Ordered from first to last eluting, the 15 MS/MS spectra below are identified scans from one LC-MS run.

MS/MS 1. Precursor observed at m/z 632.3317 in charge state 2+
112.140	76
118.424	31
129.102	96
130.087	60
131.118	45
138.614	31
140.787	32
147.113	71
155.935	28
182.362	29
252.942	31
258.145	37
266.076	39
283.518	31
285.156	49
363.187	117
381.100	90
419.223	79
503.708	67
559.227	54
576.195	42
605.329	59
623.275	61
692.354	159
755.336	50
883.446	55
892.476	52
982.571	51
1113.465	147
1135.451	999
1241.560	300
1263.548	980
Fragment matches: 129.102 (y1-H2O), 130.087 (y1-NH3), 147.113 (y1), 258.145 (y2-NH3), 285.156 (b3), 419.223 (y4), 605.329 (y6), 692.354 (y7), 892.476 (y9)
Sequence: INGSSLSSVGSQK - probable
Mods: none
Calculated monoisotopic mass: 1262.6466 Da
Precursor neutral mass: 1262.649 Da

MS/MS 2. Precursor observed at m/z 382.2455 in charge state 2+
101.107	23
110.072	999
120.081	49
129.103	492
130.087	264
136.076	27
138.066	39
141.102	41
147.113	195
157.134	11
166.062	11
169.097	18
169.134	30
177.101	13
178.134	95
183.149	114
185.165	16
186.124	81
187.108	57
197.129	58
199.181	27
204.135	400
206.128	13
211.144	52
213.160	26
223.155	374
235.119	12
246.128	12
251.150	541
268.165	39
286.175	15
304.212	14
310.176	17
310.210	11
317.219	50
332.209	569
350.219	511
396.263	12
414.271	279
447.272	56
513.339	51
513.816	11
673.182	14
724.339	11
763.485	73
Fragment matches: 101.107 (Imm-K), 110.072 (Imm-H), 129.103 (y1-H2O), 130.087 (y1-NH3), 147.113 (y1), 169.134 (int(VP-CO)), 183.149 (int(PI-CO)), 185.165 (int(LV-CO)), 186.124 (y2-H2O), 187.108 (y2-NH3), 197.129 (int(VP)), 204.135 (y2), 211.144 (int(PI)), 213.160 (int(LV)), 223.155 (a2), 251.150 (b2), 268.165 (int(PIG)), 310.210 (int(LVP)), 317.219 (y3), 332.209 (b3-H2O), 350.219 (b3), 396.263 (y4-H2O), 414.271 (y4), 447.272 (b4), 513.339 (y5), 763.485 (p)
Sequence: HLVPIGK - secure
Mods: none
Calculated monoisotopic mass: 762.4752 Da
Precursor neutral mass: 762.476 Da

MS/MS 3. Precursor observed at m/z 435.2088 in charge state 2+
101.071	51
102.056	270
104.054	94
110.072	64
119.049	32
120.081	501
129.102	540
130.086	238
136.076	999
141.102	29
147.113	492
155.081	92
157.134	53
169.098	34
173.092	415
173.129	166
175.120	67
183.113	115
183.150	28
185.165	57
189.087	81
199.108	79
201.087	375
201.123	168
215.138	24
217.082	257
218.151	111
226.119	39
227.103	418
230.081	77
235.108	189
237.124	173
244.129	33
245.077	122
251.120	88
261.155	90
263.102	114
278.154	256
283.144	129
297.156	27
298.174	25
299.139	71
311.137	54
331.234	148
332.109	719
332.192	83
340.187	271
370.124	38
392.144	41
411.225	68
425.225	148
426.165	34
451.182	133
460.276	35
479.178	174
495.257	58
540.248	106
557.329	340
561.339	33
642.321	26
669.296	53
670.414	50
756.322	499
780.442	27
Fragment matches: 102.056 (Imm-E), 104.054 (Imm-M), 120.081 (Imm-F), 129.102 (y1-H2O), 130.086 (y1-NH3), 147.113 (y1), 173.129 (a2), 183.113 (b2-H2O), 201.123 (b2), 278.154 (y2), 332.109 (int(SED)), 392.144 (int(EDF)), 425.225 (y3), 479.178 (int(SEDF)), 540.248 (y4), 669.296 (y5), 756.322 (y6)
Sequence: ISEDFMK - secure
Mods: none
Calculated monoisotopic mass: 868.4001 Da
Precursor neutral mass: 868.403 Da
Probable co-eluting peptide: AELPEIAK [z=2] - 201.087 (b2), 218.151 (y2), 331.234 (y3), 411.225 (b4), 460.276 (y4), 557.329 (y5), 670.414 (y6)

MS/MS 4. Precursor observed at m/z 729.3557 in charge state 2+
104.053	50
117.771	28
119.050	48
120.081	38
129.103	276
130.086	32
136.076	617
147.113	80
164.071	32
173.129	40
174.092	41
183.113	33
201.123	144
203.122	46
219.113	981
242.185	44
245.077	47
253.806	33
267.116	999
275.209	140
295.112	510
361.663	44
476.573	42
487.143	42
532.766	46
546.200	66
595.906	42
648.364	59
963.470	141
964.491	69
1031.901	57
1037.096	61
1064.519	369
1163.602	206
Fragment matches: 104.053 (Imm-M), 129.103 (y1-H2O), 130.086 (y1-NH3), 136.076 (Imm-Y), 147.113 (y1), 173.129 (int(VT-CO)), 183.113 (int(VT-H2O)), 201.123 (int(VT)), 242.185 (int(LK)), 245.077 (int(ED)), 267.116 (a2), 275.209 (y2), 295.112 (b2), 532.766 (y9++), 648.364 (y5), 963.470 (y8), 1064.519 (y9), 1163.602 (y10)
Sequence: YMVTAEDEMLKK - secure
Mods: none
Calculated monoisotopic mass: 1456.6942 Da
Precursor neutral mass: 1456.697 Da

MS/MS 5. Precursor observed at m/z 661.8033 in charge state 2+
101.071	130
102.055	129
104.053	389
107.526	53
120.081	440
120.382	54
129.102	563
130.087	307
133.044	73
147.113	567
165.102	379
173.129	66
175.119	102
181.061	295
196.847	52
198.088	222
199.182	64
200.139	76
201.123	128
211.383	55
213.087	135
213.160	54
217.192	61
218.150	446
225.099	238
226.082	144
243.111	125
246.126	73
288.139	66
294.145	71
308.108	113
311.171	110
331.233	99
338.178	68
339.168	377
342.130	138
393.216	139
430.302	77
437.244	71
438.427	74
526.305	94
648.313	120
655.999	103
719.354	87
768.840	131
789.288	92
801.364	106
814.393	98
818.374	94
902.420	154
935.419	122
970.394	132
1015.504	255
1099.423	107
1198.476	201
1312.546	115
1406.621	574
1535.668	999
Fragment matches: 120.081 (Imm-F), 133.044 (Imm-C(cam)), 175.119 (y1), 308.108 (b2), 526.305 (y4), 801.364 (y6), 902.420 (y7), 1015.504 (y8)
Sequence: FC(+57.02)LTC(+57.02)DIHTR - probable
Mods: carbamidomethylation on C2 and carbamidomethylation on C5
Calculated monoisotopic mass: 1321.5907 Da
Precursor neutral mass: 1321.592 Da

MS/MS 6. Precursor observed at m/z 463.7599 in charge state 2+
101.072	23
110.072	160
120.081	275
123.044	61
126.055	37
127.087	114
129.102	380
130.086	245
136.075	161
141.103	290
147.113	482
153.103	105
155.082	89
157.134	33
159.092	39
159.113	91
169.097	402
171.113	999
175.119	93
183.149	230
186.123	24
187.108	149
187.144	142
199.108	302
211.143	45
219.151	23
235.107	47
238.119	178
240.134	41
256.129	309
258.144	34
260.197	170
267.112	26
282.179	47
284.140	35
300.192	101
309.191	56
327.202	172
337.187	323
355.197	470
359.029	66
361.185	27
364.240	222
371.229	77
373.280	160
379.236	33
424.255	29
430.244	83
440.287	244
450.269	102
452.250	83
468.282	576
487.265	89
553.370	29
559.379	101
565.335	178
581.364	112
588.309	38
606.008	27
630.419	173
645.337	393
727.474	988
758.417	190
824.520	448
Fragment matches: 129.102 (y1-H2O), 130.086 (y1-NH3), 141.103 (a2), 147.113 (y1), 159.092 (Imm-W), 169.097 (b2), 238.119 (int(TGP-H2O)), 256.129 (int(TGP)), 282.179 (b3), 430.244 (y3), 487.265 (y4), 588.309 (y5), 645.337 (y6), 758.417 (y7)
Sequence: APIGTGPWK - secure
Mods: none
Calculated monoisotopic mass: 925.5022 Da
Precursor neutral mass: 925.505 Da
Probable co-eluting peptide: TPPASVLIK [z=2] - 199.108 (b2), 260.197 (y2), 373.280 (y3), 559.379 (y5), 630.419 (y6), 727.474 (y7), 824.520 (y8)

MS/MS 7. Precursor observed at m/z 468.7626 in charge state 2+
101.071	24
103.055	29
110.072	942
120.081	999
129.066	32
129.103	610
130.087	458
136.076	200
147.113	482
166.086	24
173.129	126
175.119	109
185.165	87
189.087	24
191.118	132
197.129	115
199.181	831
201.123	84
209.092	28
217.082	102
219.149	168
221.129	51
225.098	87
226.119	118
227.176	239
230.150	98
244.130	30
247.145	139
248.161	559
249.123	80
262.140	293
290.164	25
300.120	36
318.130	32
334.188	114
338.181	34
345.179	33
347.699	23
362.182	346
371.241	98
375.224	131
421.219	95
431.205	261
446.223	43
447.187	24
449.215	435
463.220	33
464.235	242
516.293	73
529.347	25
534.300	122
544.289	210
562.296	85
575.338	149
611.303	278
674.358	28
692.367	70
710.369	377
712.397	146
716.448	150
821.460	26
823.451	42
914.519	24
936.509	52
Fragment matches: 101.071 (Imm-Q), 110.072 (Imm-H), 129.103 (y1-H2O), 130.087 (y1-NH3), 147.113 (y1), 197.129 (a2), 244.130 (y2-H2O), 262.140 (y2), 334.188 (a3), 338.181 (int(IHS)), 347.699 (y6-H2O++), 362.182 (b3), 375.224 (y3), 421.219 (a4), 431.205 (b4-H2O), 449.215 (b4), 534.300 (a5), 544.289 (b5-H2O), 562.296 (b5), 575.338 (y5), 712.397 (y6), 936.509 (p)
Sequence: (-17.03)-QIHSILDK - secure
Mods: cyclisation to pyroglutamate on the N-terminus
Calculated monoisotopic mass: 935.5076 Da
Precursor neutral mass: 935.511 Da
Probable co-eluting peptide: LIVFTDTK [z=2] - 227.176 (b2), 248.161 (y2), 464.235 (y4), 611.303 (y5), 710.369 (y6), 823.451 (y7)

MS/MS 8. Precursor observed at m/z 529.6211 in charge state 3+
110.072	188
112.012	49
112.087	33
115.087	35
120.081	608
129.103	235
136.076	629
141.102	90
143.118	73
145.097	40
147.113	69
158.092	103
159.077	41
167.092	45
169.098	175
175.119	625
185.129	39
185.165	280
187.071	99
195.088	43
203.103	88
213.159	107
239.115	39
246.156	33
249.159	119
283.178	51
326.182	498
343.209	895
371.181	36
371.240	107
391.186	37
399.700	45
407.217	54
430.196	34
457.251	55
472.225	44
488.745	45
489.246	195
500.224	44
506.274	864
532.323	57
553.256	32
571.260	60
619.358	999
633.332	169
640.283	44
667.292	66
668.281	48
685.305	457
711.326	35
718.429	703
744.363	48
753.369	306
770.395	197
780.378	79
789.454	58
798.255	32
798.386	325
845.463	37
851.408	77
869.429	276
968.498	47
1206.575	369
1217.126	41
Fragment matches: 110.072 (Imm-H), 112.087 (Imm-R-NH3), 120.081 (Imm-F), 136.076 (Imm-Y), 141.102 (int(PA-CO)), 158.092 (y1-NH3), 167.092 (int(GH-CO)), 169.098 (int(PA)), 175.119 (y1), 185.129 (int(LA)), 185.165 (int(VL-CO)), 195.088 (int(GH)), 213.159 (int(VL)), 239.115 (int(HT)), 246.156 (y2), 326.182 (y3-NH3), 343.209 (y3), 391.186 (b8-NH3++), 399.700 (b8++), 489.246 (y4-NH3), 500.224 (b5), 506.274 (y4), 553.256 (b6-H2O), 571.260 (b6), 619.358 (y5), 667.292 (b7-H2O), 668.281 (b7-NH3), 685.305 (b7), 718.429 (y6), 770.395 (a8), 780.378 (b8-H2O), 789.454 (y7), 798.386 (b8), 851.408 (b9-H2O), 869.429 (b9), 968.498 (b10)
Sequence: GFGHTANLAVLYPAR - secure
Mods: none
Calculated monoisotopic mass: 1585.8365 Da
Precursor neutral mass: 1585.841 Da

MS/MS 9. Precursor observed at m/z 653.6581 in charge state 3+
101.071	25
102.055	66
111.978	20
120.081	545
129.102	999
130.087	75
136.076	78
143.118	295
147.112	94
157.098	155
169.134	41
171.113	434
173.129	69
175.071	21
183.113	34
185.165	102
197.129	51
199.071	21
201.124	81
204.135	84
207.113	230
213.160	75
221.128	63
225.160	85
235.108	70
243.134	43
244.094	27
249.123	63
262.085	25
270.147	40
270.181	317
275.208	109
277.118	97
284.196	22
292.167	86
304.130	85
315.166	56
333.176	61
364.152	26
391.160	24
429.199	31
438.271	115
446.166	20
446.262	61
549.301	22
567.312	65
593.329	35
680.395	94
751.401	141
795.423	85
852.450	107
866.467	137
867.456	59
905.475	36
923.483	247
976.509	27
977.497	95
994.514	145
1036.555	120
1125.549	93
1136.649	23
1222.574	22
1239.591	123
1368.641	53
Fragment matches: 101.071 (Imm-Q), 102.055 (Imm-E), 120.081 (Imm-F), 129.102 (a2), 130.087 (y1-NH3), 136.076 (Imm-Y), 147.112 (y1), 157.098 (b2), 173.129 (int(IS-CO)), 175.071 (int(SS)), 183.113 (int(IS-H2O)), 185.165 (int(VI-CO)), 201.124 (int(IS)), 207.113 (int(SF-CO)), 213.160 (int(VI)), 235.108 (int(SF)), 243.134 (int(IE)), 244.094 (int(EN)), 249.123 (int(FE-CO)), 270.181 (b3), 275.208 (y2), 277.118 (int(FE)), 292.167 (int(YK)), 364.152 (int(SFE)), 391.160 (int(FEN)), 429.199 (int(ADIE)), 438.271 (y3), 446.166 (int(MQAD)), 549.301 (y4-H2O), 567.312 (y4), 680.395 (y5), 795.423 (y6), 866.467 (y7), 976.509 (y8-H2O), 977.497 (y8-NH3), 994.514 (y8), 1125.549 (y9), 1222.574 (y10-NH3), 1239.591 (y10), 1368.641 (y11)
Sequence: GVISSFENMQADIEYKK - secure
Mods: none
Calculated monoisotopic mass: 1957.9455 Da
Precursor neutral mass: 1957.952 Da
Probable co-eluting peptide: AVVLATGTFLEGK [z=2] - 171.113 (b2), 204.135 (y2), 333.176 (y3), 446.262 (y4), 593.329 (y5), 751.401 (y7), 852.450 (y8), 923.483 (y9)

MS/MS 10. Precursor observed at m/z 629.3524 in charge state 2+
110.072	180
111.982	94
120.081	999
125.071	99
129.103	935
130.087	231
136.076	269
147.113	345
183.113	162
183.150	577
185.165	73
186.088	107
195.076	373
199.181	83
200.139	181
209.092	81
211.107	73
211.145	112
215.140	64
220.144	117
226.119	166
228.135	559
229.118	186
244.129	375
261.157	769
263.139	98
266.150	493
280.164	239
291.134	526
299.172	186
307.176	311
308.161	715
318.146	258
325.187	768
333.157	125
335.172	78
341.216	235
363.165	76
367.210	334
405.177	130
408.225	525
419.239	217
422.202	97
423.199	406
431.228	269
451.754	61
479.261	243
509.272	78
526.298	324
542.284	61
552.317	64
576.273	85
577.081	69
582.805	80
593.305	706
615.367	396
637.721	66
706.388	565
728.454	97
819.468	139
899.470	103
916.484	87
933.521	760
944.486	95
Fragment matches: 120.081 (Imm-F), 129.103 (y1-H2O), 130.087 (y1-NH3), 147.113 (y1), 183.150 (int(PI-CO)), 186.088 (int(NA)), 195.076 (b2-NH3), 200.139 (int(IN-CO)), 211.145 (int(PI)), 228.135 (int(IN)), 244.129 (y2-NH3), 261.157 (y2), 299.172 (int(LNA)), 307.176 (b3-H2O), 308.161 (b3-NH3), 325.187 (b3), 333.157 (int(NAF)), 341.216 (int(INL)), 408.225 (y3), 422.202 (b4-NH3), 479.261 (y4), 552.317 (b5), 576.273 (y5-NH3), 593.305 (y5), 706.388 (y6), 819.468 (y7), 916.484 (y8-NH3), 933.521 (y8)
Sequence: NPINLLNAFNK - secure
Mods: none
Calculated monoisotopic mass: 1256.6877 Da
Precursor neutral mass: 1256.690 Da

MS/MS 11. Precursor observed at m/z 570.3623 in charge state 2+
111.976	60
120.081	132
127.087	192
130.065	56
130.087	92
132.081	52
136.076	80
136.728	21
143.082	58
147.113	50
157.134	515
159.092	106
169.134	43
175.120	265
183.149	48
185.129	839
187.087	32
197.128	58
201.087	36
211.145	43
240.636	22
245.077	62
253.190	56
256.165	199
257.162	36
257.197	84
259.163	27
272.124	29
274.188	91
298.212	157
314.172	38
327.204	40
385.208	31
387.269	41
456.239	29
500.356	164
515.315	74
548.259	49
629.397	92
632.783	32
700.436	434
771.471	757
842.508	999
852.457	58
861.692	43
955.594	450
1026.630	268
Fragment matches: 143.082 (int(AA)), 157.134 (a2), 175.120 (y1), 185.129 (b2), 201.087 (int(AE)), 256.165 (int(ALA)), 257.162 (y2-NH3), 272.124 (int(AAE)), 274.188 (y2), 298.212 (b3), 314.172 (int(AEL)), 327.204 (int(ALAA)), 385.208 (int(AAEL)), 387.269 (y3), 500.356 (y4), 629.397 (y5), 700.436 (y6), 771.471 (y7), 842.508 (y8), 955.594 (y9), 1026.630 (y10)
Sequence: IALAAAELLVR - secure
Mods: none
Calculated monoisotopic mass: 1138.7074 Da
Precursor neutral mass: 1138.710 Da

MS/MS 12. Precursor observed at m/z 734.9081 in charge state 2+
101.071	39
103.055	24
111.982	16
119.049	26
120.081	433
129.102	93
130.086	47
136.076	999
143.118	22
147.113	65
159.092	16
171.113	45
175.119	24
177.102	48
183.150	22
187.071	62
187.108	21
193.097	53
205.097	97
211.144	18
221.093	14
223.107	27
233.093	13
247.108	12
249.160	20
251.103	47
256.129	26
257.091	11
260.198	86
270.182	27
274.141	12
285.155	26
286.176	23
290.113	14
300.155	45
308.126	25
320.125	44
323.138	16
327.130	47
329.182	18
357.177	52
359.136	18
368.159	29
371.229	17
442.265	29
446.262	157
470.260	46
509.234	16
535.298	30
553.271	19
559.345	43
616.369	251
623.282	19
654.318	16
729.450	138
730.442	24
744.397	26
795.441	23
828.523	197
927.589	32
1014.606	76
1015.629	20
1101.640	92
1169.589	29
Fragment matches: 120.081 (Imm-F), 129.102 (y1-H2O), 130.086 (y1-NH3), 136.076 (Imm-Y), 143.118 (int(LG-CO)), 147.113 (y1), 171.113 (int(LG)), 177.102 (a2), 187.071 (int(GE)), 187.108 (int(SV)), 193.097 (int(GY-CO)), 205.097 (b2), 221.093 (int(GY)), 223.107 (int(YS-CO)), 233.093 (int(YS-H2O)), 251.103 (int(YS)), 256.129 (int(SSV-H2O)), 260.198 (y2), 270.182 (int(VLG)), 274.141 (int(SSV)), 286.176 (int(SVV)), 290.113 (int(GYS-H2O)), 300.155 (int(LGE)), 308.126 (int(GYS)), 357.177 (int(GLGE)), 368.159 (b3), 371.229 (y3-H2O), 446.262 (y4), 559.345 (y5), 616.369 (y6), 623.282 (b6-H2O), 729.450 (y7), 828.523 (y8), 927.589 (y9), 1014.606 (y10), 1101.640 (y11)
Sequence: FGYSSVVLGLGELK - secure
Mods: none
Calculated monoisotopic mass: 1467.7973 Da
Precursor neutral mass: 1467.802 Da

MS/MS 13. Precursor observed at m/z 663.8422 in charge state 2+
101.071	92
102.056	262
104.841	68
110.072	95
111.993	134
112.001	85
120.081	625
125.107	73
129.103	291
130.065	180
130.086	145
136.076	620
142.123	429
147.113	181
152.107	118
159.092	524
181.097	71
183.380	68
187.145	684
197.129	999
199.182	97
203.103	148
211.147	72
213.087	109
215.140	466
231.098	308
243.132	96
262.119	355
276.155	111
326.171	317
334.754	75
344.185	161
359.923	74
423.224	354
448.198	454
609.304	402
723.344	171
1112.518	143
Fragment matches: 102.056 (Imm-E), 120.081 (Imm-F), 129.103 (y1-H2O), 130.086 (y1-NH3), 147.113 (y1), 159.092 (Imm-W), 187.145 (a2), 197.129 (b2-H2O), 203.103 (int(TE-CO)), 213.087 (int(TE-H2O)), 215.140 (b2), 231.098 (int(TE)), 243.132 (int(EI)), 262.119 (int(FN)), 276.155 (y2), 326.171 (b3-H2O), 344.185 (b3), 423.224 (y3), 448.198 (int(FNW)), 609.304 (y4), 723.344 (y5)
Sequence: LTEIFNWFEK - secure
Mods: none
Calculated monoisotopic mass: 1325.6656 Da
Precursor neutral mass: 1325.670 Da

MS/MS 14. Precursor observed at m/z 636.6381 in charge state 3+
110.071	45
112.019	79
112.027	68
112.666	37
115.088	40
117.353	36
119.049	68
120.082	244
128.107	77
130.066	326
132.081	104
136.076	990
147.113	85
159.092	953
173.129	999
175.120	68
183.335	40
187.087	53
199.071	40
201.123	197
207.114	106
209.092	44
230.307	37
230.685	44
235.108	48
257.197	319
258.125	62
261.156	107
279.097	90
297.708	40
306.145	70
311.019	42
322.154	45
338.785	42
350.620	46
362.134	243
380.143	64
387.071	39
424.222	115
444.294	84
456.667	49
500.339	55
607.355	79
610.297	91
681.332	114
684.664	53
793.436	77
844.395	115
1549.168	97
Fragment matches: 136.076 (Imm-Y), 147.113 (y1), 159.092 (Imm-W), 173.129 (a2), 201.123 (b2), 207.114 (int(AY-CO)), 235.108 (int(AY)), 258.125 (int(WA)), 261.156 (y2), 279.097 (int(YD)), 306.145 (int(AAY)), 362.134 (int(YDT-H2O)), 380.143 (int(YDT)), 424.222 (y3), 610.297 (y4), 681.332 (y5), 844.395 (y6)
Sequence: SIYDTVGWAAYAWYNK - probable
Mods: none
Calculated monoisotopic mass: 1906.8890 Da
Precursor neutral mass: 1906.892 Da

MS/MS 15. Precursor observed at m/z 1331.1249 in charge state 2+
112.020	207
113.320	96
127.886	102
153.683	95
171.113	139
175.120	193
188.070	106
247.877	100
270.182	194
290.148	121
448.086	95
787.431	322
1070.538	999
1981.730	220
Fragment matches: 171.113 (b2), 175.120 (y1), 270.182 (b3), 290.148 (y2), 787.431 (y7), 1070.538 (y10)
Sequence: GLVVNGDDWYEIDDPADLAIAEDR - probable
Mods: none
Calculated monoisotopic mass: 2660.2242 Da
Precursor neutral mass: 2660.235 Da

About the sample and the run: Recorded for this sample: organism: Treponema pedis; material: cell pellet. Digestion enzyme: trypsin. Data acquired on Q Exactive.